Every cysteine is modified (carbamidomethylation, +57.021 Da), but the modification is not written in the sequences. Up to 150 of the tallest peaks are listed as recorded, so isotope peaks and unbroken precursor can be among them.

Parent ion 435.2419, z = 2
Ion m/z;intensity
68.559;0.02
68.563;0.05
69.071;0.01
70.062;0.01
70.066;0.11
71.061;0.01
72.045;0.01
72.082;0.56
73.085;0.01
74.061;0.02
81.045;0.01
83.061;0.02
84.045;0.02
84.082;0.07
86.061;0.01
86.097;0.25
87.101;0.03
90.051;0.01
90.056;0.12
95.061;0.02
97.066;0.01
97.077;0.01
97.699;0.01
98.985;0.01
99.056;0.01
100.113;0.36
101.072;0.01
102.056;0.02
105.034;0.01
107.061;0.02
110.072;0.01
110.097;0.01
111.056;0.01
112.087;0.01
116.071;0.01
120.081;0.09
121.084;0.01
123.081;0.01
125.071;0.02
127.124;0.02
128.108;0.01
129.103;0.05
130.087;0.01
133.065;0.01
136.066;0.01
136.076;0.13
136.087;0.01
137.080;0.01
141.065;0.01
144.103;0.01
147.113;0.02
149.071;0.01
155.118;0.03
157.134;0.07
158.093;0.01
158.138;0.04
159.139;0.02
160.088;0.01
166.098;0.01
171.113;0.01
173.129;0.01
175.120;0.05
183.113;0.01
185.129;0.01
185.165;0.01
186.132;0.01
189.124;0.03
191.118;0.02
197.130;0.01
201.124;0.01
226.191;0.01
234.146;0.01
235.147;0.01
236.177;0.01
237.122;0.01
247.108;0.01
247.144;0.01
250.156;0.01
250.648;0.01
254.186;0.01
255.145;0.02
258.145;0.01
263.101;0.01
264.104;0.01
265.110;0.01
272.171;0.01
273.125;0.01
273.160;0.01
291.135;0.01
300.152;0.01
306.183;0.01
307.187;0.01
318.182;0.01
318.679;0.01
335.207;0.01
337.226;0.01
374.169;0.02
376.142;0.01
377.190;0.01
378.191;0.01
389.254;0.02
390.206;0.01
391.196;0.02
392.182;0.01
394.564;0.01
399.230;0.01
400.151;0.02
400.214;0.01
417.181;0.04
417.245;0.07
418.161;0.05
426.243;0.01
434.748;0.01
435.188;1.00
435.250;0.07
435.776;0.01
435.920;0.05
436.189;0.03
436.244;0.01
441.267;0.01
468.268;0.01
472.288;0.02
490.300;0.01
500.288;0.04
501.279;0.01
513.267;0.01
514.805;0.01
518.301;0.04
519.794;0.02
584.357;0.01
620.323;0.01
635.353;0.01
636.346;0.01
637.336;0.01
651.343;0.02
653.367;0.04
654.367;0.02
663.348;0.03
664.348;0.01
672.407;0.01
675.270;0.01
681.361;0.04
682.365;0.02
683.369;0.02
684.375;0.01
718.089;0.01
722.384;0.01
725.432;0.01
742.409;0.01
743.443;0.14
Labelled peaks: 72.082 V immonium, 136.076 Y immonium, 90.056 y1, 84.082 K-NH3 immonium, 417.245 b3, 681.361 b5, 500.288 b4-H2O, 518.301 b4, 653.367 a5, 189.124 y2, 663.348 b5-H2O, 155.118 b1, 389.254 a3, 74.061 T immonium, 682.365 b5 iso1, 654.367 a5 iso1, 683.369 b5 iso2, 127.124 a1, 684.375 b5 iso3, 73.085 V immonium iso1, 664.348 b5-H2O iso1, 254.186 b2, 72.045 y1-H2O, 501.279 b4-NH3, 490.300 a4, 137.080 Y immonium iso1, 250.648 b4-H2O(2+), 226.191 a2, 426.243 precursor-H2O(2+), 171.113 y2-H2O, 236.177 b2-H2O
Top candidate: (+26.02)-KVYTYVA
ID confidence: likely

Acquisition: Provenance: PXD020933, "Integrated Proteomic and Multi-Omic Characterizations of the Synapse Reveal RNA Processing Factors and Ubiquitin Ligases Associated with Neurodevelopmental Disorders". Organisms in this study: Homo sapiens and Mus musculus. Sample details: material: cortex; genotype: wild type; treatment: immunoprecipitation with anti-CUL3; time: adult; extract: immunoprecipitate. Protease: trypsin. Precursors were fragmented using HCD; instrument: Q Exactive.